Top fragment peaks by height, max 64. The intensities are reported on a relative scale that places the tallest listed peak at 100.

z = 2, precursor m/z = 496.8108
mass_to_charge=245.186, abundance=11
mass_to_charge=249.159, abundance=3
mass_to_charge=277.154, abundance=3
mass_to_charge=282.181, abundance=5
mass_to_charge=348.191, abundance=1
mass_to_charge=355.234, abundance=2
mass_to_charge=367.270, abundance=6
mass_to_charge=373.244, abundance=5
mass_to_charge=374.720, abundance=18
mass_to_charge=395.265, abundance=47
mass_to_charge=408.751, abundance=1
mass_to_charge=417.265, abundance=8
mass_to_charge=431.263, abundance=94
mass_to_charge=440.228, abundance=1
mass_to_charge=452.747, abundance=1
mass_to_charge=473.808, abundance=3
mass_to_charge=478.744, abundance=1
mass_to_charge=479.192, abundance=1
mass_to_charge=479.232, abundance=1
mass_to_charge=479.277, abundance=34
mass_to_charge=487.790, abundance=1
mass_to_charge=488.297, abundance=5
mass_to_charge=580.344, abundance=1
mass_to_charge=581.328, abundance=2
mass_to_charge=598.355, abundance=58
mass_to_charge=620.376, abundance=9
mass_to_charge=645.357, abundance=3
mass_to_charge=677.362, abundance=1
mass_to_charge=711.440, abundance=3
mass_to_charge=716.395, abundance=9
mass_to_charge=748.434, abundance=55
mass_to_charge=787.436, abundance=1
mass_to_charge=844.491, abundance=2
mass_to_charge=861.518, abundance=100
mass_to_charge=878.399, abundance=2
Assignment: LPALPQQLI (prob. 99%)
Modifications: none
Chemical formula: C47H81N11O12
Calculated monoisotopic mass: 991.6066 Da
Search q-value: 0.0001
Source protein: Collagen alpha-3(VI) chain (COL6A3, P12111)
Measured neutral mass: 991.607 Da
Order not shown by the fragments: L1-A3, P5-Q6
Assignments: 245.186 y2, 282.181 b3, 355.234 y3-H2O, 367.270 a4, 373.244 y3, 395.265 b4, 488.297 precursor-NH3++, 581.328 y5-NH3, 598.355 y5, 620.376 b6, 711.440 y6, 748.434 b7, 844.491 b8-NH3, 861.518 b8

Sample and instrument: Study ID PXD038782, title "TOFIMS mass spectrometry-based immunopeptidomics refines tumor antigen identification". The sample was taken from Homo sapiens. No protease digestion was performed before the peptides were measured. Fragmentation used: CID.